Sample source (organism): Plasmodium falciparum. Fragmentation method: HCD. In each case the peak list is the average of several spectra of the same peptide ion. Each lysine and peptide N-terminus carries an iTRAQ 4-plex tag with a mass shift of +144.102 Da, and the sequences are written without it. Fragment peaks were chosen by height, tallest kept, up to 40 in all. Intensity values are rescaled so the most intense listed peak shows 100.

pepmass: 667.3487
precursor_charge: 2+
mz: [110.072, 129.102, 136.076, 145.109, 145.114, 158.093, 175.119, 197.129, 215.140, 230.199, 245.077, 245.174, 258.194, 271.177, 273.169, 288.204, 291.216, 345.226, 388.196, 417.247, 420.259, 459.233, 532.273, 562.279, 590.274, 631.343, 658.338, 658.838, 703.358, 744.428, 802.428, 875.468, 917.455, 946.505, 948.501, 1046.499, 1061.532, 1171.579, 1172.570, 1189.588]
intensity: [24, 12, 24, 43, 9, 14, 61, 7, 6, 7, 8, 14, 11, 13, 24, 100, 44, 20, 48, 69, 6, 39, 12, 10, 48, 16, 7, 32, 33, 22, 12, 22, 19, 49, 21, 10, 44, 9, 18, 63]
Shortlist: {"QDAMLVDELR": 0.99}
Modifications: only the fixed ones | Theoretical neutral mass: 1332.6829 Da
Assignments: y1 (175.12), y2 (288.20), y3 (417.25), y4 (532.27), y5 (631.34), y6 (744.43), y7 (875.47), y8 (946.51), y9 (1061.53), b1 (273.17), b2 (388.20), b3 (459.23), b4 (590.27), b5 (703.36), b6 (802.43), b7 (917.46), b8 (1046.50), y1-NH3 (158.09), y2-NH3 (271.18), a1 (245.17), a4 (562.28), precursor-NH3 2+ (658.84), internal DE (245.08), cleaved tag (145.11)